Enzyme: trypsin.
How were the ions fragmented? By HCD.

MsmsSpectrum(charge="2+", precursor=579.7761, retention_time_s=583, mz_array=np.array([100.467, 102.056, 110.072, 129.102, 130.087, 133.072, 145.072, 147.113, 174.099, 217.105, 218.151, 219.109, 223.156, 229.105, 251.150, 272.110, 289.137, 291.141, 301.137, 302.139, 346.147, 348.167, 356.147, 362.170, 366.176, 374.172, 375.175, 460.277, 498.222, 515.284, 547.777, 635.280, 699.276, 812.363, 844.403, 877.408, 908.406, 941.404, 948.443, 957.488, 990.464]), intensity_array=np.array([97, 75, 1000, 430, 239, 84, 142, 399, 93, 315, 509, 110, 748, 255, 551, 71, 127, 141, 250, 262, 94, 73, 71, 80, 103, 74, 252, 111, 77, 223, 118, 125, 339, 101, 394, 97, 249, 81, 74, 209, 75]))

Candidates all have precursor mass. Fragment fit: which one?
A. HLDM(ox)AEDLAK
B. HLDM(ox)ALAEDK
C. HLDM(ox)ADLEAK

C.

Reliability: 99%
Explained peaks:
| m/z | ion |
|---|---|
| 102.056 | imm. E |
| 110.072 | imm. H |
| 129.102 | y1-H2O |
| 130.087 | y1-NH3 |
| 147.113 | y1 |
| 218.151 | y2 |
| 223.156 | a2 |
| 251.150 | b2 |
| 348.167 | b3-H2O |
| 366.176 | b3 |
| 460.277 | y4 |
| 547.777 | prec-CH4SO++ |
| 635.280 | b6-CH4SO |
| 699.276 | b6 |
| 812.363 | b7 |
| 844.403 | y8-CH4SO |
| 877.408 | b8-CH4SO |
| 908.406 | y8 |
| 941.404 | b8 |
| 948.443 | b9-CH4SO |
| 957.488 | y9-CH4SO |